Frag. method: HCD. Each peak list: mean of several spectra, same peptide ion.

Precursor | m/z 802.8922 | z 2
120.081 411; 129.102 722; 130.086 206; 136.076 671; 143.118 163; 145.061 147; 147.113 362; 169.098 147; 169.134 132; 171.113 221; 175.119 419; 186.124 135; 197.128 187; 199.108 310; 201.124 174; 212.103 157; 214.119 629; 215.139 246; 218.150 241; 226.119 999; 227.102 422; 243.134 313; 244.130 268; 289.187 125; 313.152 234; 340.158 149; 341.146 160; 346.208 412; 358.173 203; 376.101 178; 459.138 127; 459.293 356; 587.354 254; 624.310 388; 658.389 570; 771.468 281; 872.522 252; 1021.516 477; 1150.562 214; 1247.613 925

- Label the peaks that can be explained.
  147.113 y_1 +K; 218.150 y_2 +A; 289.187 y_3 +A; 346.208 y_4 +G; 459.293 y_5 +L; 587.354 y_6 +Q; 658.389 y_7 +A; 771.468 y_8 +L; 872.522 y_9 +T; 1021.516 y_10 +C[Methylthio]; 1150.562 y_11 +E; 1247.613 y_12 +P; 624.310 y_12^2; 145.061 b_2 +GS; 244.130 b_3 +V; 358.173 b_4 +N; 129.102 y_1-H2O; 130.086 y_1-NH3; 201.124 y_2-NH3; 226.119 b_3-H2O; 340.158 b_4-H2O; 341.146 b_4-NH3; 143.118 LG-CO internal; 171.113 LG internal; 186.124 VN-CO internal; 197.128 TL-H2O internal; 199.108 PE-CO internal; 212.103 NP internal; 214.119 VN internal; 215.139 TL internal; 227.102 PE internal; 376.101 PEC[Methylthio] internal

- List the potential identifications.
  1. GSVNPEC[Methylthio]TLAQLGAAK 99%

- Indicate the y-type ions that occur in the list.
  y1, y2, y3, y4, y5, y6, y7, y8, y9, y10, y11 and y12.

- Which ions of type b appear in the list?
  b2, b3 and b4.